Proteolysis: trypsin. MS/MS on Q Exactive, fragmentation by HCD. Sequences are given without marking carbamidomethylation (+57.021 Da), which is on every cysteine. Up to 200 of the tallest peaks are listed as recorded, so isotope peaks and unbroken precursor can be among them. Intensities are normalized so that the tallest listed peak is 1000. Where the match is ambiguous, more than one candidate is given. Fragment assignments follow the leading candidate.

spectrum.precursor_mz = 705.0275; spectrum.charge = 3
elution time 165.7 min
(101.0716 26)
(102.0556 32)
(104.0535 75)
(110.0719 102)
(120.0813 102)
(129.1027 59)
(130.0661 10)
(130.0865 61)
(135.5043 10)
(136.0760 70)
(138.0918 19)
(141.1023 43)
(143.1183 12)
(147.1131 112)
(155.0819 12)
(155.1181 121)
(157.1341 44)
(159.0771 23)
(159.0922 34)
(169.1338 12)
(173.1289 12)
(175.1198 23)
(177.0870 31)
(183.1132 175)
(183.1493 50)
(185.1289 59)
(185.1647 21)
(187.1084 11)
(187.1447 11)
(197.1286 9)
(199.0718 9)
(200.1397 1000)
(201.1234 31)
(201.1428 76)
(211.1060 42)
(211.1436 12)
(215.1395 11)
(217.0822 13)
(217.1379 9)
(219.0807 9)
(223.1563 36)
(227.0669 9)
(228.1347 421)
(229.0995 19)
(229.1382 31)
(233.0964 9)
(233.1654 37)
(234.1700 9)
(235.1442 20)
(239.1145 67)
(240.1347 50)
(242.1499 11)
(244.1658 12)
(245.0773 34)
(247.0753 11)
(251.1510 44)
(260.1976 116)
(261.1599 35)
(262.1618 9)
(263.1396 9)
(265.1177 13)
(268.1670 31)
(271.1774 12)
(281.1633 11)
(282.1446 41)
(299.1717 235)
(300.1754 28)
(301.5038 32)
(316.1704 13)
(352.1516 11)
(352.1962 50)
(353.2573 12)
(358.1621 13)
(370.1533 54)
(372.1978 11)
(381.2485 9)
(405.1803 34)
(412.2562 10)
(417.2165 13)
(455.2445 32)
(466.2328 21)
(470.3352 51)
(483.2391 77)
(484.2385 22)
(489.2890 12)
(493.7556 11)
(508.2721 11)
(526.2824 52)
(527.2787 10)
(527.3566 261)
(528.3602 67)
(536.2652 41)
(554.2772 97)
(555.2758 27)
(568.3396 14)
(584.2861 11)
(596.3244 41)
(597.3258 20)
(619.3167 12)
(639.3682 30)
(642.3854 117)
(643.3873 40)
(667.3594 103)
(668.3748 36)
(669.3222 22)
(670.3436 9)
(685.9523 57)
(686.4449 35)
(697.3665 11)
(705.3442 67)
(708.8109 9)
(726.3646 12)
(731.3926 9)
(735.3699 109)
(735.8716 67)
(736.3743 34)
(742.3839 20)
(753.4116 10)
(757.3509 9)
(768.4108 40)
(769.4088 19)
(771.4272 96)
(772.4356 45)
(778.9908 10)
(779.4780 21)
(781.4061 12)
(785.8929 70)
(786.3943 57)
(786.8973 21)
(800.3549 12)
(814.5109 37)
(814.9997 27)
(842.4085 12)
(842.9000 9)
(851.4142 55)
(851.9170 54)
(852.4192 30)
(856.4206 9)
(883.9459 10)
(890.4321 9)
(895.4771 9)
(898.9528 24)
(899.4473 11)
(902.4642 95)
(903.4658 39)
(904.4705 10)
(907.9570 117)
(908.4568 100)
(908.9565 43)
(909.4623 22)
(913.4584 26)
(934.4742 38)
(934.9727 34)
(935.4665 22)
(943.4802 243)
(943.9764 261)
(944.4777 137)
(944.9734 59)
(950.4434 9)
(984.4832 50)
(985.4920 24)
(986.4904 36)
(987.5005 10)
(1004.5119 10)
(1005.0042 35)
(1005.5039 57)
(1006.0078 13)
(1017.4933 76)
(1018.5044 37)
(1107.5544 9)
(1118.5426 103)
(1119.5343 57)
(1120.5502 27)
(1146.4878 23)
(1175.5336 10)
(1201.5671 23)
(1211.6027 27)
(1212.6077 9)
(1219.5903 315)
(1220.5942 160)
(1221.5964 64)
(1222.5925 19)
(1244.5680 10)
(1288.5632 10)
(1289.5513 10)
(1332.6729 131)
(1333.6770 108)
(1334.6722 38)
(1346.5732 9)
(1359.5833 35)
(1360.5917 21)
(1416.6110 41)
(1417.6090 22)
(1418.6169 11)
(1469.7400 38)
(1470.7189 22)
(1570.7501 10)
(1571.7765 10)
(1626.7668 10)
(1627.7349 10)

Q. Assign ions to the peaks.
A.
147.1131: y1 +K
260.1976: y2 +I
187.1447: y3++ +I
470.3352: y4 +P
527.3566: y5 +G
642.3854: y6 +D
771.4272: y7 +E
902.4642: y8 +M
1017.4933: y9 +D
1118.5426: y10 +T
1219.5903: y11 +T
1332.6729: y12 +I
1469.7400: y13 +H
735.3699: y13++
785.8929: y14++ +T
851.4142: y15++ +M
907.9570: y16++ +L
943.4802: y17++ +A
228.1347: b2 +NL
299.1717: b3 +A
412.2562: b4 +L
781.4061: b7 +MTH
1211.6027: b11
129.1027: y1-H2O
130.0865: y1-NH3
753.4116: y7-H2O
726.3646: y13-H2O++
842.4085: y15-H2O++
842.9000: y15-NH3++
898.9528: y16-H2O++
934.4742: y17-H2O++
211.1060: b2-NH3
281.1633: b3-H2O
282.1446: b3-NH3
200.1397: a2
271.1774: a3
155.0819: internal-GP
157.1341: internal-LA-CO
183.1493: internal-PI-CO
185.1289: internal-LA
197.1286: internal-IT-H2O
199.0718: internal-TD-H2O
211.1436: internal-PI
215.1395: internal-IT
217.0822: internal-TD
219.0807: internal-DM-CO
223.1563: internal-HI-CO
227.0669: internal-ED-H2O
233.0964: internal-MT
239.1145: internal-TH
245.0773: internal-ED
247.0753: internal-DM
251.1510: internal-HI
268.1670: internal-GPI
316.1704: internal-ALM
352.1962: internal-THI
370.1533: internal-MTH
381.2485: internal-GPII
417.2165: internal-ALMT
483.2391: internal-LMTH
102.0556: imm E
104.0535: imm M
110.0719: imm H
201.1428: a2 isotope
229.1382: b2 isotope
300.1754: b3 isotope
484.2385: internal-LMTH isotope
528.3602: y5 isotope
643.3873: y6 isotope
735.8716: y13++ isotope
736.3743: y13++ 2nd isotope
772.4356: y7 isotope
786.3943: y14++ isotope
786.8973: y14++ 2nd isotope
851.9170: y15++ isotope
852.4192: y15++ 2nd isotope
899.4473: y16-H2O++ isotope
903.4658: y8 isotope
904.4705: y8 2nd isotope
908.4568: y16++ isotope
908.9565: y16++ 2nd isotope
909.4623: y16++ 3rd isotope
934.9727: y17-H2O++ isotope
935.4665: y17-H2O++ 2nd isotope
943.9764: y17++ isotope
944.4777: y17++ 2nd isotope
944.9734: y17++ 3rd isotope
1018.5044: y9 isotope
1212.6077: b11 isotope
1220.5942: y11 isotope
1221.5964: y11 2nd isotope
1222.5925: y11 3rd isotope
1333.6770: y12 isotope
1334.6722: y12 2nd isotope

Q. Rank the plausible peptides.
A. NLALMTHITTDMEDGPIIK
Certainty: firm
Close rivals: none close